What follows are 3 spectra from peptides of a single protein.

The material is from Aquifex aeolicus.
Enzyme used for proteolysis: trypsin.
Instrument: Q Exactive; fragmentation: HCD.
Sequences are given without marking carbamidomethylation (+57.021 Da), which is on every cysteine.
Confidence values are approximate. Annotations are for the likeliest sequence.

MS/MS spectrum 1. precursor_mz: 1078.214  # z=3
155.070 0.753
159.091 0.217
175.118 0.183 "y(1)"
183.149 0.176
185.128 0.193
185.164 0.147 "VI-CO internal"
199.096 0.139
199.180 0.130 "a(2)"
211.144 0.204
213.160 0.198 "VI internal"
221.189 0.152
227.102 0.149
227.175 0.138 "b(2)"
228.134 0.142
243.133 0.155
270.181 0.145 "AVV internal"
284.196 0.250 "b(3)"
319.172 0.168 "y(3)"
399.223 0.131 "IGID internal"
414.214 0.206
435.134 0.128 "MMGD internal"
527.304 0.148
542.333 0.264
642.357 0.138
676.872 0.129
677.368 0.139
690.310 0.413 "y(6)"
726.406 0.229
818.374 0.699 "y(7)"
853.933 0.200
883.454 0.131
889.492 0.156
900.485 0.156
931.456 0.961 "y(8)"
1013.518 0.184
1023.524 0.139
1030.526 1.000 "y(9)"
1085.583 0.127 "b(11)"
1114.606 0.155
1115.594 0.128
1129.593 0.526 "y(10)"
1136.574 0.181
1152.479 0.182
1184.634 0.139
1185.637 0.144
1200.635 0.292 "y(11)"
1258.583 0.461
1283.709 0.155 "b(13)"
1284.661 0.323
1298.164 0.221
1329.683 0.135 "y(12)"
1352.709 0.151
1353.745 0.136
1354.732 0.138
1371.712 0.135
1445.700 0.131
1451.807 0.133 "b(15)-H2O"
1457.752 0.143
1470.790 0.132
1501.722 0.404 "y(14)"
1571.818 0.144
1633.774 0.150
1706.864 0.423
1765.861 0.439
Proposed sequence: IIGIDLGTTNSVVSVMMGDEAVVIQNQEGSR (confidence 0.99)

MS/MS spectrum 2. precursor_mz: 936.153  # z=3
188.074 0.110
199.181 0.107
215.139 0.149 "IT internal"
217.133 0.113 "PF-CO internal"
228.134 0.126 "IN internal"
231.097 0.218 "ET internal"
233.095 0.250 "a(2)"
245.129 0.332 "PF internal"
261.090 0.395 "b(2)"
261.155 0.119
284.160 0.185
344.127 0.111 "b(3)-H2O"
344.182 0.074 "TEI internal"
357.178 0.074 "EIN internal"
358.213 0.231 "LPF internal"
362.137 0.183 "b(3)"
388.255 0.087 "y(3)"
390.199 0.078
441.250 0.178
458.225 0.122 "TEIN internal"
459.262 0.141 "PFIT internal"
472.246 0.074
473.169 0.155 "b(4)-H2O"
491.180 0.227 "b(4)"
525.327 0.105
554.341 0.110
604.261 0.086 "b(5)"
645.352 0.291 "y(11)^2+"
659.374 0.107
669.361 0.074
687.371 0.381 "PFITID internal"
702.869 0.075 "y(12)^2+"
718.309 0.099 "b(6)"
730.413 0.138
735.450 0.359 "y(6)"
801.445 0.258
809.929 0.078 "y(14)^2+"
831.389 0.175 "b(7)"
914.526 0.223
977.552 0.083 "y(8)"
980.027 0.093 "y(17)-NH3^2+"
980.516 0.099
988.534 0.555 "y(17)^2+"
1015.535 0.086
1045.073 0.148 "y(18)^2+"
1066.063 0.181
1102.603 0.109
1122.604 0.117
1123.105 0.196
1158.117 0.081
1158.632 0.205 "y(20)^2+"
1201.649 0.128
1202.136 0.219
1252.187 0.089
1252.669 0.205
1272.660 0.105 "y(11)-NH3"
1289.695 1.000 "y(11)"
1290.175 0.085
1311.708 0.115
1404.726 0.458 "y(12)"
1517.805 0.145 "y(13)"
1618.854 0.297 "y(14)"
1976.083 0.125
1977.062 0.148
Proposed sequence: METEINLPFITIDPNTNQPLHLQK (confidence 0.99)

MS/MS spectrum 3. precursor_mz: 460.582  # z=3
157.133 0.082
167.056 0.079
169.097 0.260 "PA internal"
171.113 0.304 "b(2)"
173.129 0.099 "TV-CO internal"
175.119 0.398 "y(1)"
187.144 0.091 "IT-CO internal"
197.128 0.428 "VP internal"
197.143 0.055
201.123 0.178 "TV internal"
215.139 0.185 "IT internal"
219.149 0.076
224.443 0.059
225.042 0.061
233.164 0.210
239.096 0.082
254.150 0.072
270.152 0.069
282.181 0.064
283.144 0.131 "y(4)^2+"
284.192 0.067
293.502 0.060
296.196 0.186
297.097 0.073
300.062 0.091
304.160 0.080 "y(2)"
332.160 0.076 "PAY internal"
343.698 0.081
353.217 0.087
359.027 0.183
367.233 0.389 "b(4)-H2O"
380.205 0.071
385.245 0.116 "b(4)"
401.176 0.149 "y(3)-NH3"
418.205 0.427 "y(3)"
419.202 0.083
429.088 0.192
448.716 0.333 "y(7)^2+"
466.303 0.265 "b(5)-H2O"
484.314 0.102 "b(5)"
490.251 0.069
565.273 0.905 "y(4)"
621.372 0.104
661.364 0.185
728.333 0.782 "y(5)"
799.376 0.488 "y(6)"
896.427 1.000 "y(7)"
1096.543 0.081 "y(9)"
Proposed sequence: AVITVPAYFNER (confidence 0.99)

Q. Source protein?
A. Chaperone protein DnaK (dnaK, O67118).

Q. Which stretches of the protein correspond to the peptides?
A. IIGIDLGTTNSVVSVMMGDEAVVIQNQEGSR (8-38), AVITVPAYFNER (142-153), METEINLPFITIDPNTNQPLHLQK (276-299).

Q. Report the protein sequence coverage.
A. Residue count: 67 covered of 632 total (11%).